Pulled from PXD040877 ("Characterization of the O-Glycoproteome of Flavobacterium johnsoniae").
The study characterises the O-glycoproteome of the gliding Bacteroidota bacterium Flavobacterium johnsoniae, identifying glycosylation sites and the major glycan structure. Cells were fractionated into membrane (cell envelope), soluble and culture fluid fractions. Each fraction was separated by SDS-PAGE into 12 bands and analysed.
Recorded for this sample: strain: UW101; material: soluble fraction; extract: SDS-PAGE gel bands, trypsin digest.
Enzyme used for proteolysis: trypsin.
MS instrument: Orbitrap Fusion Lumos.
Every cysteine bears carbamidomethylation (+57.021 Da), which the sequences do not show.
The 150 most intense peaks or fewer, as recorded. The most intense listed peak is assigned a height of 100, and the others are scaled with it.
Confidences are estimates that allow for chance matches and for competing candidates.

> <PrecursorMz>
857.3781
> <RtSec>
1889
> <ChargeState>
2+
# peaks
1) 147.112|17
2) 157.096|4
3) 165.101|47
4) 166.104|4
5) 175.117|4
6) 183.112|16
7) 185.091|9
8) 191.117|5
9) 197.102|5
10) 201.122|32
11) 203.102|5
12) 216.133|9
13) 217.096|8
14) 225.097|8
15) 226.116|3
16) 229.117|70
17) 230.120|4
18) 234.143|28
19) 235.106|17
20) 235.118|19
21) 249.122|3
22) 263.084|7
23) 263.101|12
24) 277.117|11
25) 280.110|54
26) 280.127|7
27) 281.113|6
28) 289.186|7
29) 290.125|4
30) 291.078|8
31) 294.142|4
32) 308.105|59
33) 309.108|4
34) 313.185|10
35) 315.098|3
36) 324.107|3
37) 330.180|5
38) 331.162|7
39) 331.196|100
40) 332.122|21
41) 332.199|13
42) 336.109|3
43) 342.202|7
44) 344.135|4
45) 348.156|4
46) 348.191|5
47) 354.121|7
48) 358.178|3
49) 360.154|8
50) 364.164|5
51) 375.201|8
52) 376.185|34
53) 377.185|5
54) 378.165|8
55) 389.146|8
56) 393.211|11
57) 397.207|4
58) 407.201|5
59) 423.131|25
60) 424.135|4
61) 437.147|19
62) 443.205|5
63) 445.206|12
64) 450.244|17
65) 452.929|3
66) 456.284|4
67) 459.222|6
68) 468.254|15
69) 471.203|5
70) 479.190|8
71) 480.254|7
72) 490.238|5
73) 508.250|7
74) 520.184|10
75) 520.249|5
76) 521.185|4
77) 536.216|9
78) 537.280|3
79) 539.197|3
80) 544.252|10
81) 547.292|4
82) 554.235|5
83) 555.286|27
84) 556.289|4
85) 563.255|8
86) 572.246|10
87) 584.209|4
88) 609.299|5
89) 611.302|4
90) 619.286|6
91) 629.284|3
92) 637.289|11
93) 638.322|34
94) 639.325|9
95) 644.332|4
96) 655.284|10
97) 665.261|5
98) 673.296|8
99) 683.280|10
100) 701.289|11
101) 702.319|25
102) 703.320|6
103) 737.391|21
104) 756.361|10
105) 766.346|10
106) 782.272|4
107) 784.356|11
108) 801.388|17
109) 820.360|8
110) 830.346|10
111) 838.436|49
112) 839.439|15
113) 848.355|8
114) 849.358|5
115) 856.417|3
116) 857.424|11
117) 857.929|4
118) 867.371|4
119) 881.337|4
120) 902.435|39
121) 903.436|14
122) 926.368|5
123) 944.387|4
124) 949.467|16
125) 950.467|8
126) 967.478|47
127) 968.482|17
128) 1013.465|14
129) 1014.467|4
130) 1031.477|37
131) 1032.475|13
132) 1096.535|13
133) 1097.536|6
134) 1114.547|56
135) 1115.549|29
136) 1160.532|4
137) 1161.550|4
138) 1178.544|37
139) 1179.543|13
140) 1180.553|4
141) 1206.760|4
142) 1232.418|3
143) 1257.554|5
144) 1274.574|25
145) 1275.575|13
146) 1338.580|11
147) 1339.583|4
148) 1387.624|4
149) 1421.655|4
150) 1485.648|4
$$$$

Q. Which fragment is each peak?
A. 147.112 -> y1, 234.143 -> y2, 331.196 -> y3, 468.254 -> y4, 555.286 -> y5, 702.319 -> y6, 801.388 -> y7, 902.435 -> y8, 1031.477 -> y9, 1178.544 -> y10, 1338.580 -> y11, 1485.648 -> y12, 229.117 -> b2, 376.185 -> b3, 536.216 -> b4, 683.280 -> b5, 216.133 -> y2-H2O, 313.185 -> y3-H2O, 450.244 -> y4-H2O, 537.280 -> y5-H2O, 638.322 -> y6-CH4SO, 737.391 -> y7-CH4SO, 784.356 -> y7-NH3, 838.436 -> y8-CH4SO, 443.205 -> y8-NH3^2+, 967.478 -> y9-CH4SO, 1013.465 -> y9-H2O, 1114.547 -> y10-CH4SO, 1160.532 -> y10-H2O, 1274.574 -> y11-CH4SO, 358.178 -> b3-H2O, 201.122 -> a2, 348.191 -> a3, 655.284 -> a5, 348.156 -> int. TVM[Oxidation], 360.154 -> int. FET-H2O, 378.165 -> int. FET, 423.131 -> int. DFC, 437.147 -> int. CFE, 230.120 -> b2 isotope, 332.199 -> y3 isotope, 377.185 -> b3 isotope, 424.135 -> int. DFC isotope, 556.289 -> y5 isotope, 639.325 -> y6-CH4SO isotope, 703.320 -> y6 isotope, 839.439 -> y8-CH4SO isotope, 903.436 -> y8 isotope, 968.482 -> y9-CH4SO isotope, 1014.467 -> y9-H2O isotope, 1032.475 -> y9 isotope, 1115.549 -> y10-CH4SO isotope, 1179.543 -> y10 isotope, 1180.553 -> y10 2nd isotope, 1275.575 -> y11-CH4SO isotope, 1339.583 -> y11 isotope

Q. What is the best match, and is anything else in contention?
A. IDFCFETVM[Oxidation]SHPSK (confidence 99%)

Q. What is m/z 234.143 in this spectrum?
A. The signal at m/z 234.143 corresponds to y2, namely the last 2 residues (SK), charge 1+.

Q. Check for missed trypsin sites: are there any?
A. The peptide contains none.

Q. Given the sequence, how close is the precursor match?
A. Against the calculated m/z of 857.3842, the error is -7.1 ppm.

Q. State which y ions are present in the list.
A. y1, y2, y3, y4, y5, y6, y7, y8, y9, y10, y11 and y12.